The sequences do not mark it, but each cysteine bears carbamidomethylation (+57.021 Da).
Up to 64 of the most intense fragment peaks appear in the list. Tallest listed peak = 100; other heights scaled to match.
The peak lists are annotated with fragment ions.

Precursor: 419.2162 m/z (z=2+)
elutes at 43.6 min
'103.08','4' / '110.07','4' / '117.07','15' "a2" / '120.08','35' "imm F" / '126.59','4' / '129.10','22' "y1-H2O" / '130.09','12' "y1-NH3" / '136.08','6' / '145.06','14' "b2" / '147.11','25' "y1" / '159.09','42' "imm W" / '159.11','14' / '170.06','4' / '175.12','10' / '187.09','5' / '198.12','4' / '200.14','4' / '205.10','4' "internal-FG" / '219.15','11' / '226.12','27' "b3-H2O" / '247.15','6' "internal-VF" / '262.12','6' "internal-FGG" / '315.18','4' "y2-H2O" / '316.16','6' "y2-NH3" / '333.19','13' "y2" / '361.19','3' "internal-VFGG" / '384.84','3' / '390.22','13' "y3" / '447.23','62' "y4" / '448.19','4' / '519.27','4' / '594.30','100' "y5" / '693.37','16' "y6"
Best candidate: GSVFGGWK
Match confidence: firm, 99%
Other contenders: nothing close
Theoretical neutral mass: 836.4181 Da
Bond coverage: 6 of 7
From protein: Alcohol dehydrogenase 6 (ADH6, P28332)
Protein's organism: Homo sapiens
Measured neutral mass: 836.418 Da
Residues whose order the peaks leave open: G1-S2

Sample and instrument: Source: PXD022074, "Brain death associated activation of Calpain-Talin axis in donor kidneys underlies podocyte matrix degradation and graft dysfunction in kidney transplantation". Sample from Homo sapiens. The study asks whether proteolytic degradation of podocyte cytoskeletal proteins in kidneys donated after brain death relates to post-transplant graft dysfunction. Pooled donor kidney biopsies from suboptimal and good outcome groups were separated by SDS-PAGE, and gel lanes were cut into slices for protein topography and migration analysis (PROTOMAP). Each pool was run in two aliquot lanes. Experimental condition: run type: fraction series; material: kidney cortex biopsy, pooled; fraction: gel slice 07. enzyme=trypsin. The mass spectrometer was Q Exactive HF.